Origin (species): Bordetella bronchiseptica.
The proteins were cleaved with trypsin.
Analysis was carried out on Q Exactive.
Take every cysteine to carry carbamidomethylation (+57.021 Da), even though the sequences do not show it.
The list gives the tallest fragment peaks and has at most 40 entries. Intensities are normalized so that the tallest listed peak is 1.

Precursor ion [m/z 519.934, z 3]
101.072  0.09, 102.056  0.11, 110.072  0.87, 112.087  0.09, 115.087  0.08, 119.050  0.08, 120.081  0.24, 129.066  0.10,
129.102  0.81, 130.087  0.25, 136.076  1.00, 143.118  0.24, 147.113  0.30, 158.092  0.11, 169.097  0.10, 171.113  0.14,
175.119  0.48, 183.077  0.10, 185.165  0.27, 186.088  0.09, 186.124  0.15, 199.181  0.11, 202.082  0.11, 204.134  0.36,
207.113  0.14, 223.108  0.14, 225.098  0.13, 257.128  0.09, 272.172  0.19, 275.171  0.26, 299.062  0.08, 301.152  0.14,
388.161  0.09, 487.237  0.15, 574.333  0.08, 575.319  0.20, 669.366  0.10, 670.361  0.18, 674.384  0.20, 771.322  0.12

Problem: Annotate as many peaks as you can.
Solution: 136.076 [imm. Y], 110.072 [imm. H], 129.102 [y1-H2O], 204.134 [y2], 147.113 [y1], 275.171 [y3], 130.087 [y1-NH3], 143.118 [int(VA-CO)], 674.384 [y7], 575.319 [y6], 186.124 [y2-H2O], 171.113 [int(VA)], 223.108 [a2], 301.152 [int(VSN)], 225.098 [int(SH)], 771.322 [b6], 202.082 [int(SN)], 129.066 [int(AG)], 101.072 [int(AG-CO)], 388.161 [b3]

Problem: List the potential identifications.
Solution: YSHVM[+15.9949]HLVSNVAGK [very strong, 99%]

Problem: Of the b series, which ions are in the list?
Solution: b3 and b6.

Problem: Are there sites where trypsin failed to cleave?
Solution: Zero missed sites.

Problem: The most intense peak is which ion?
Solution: Peak m/z 136.076 -> imm. Y: the immonium ion of tyrosine.

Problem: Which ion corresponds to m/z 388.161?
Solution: m/z 388.161 is assigned as b3, that is, the first 3 residues (YSH), charge 1+.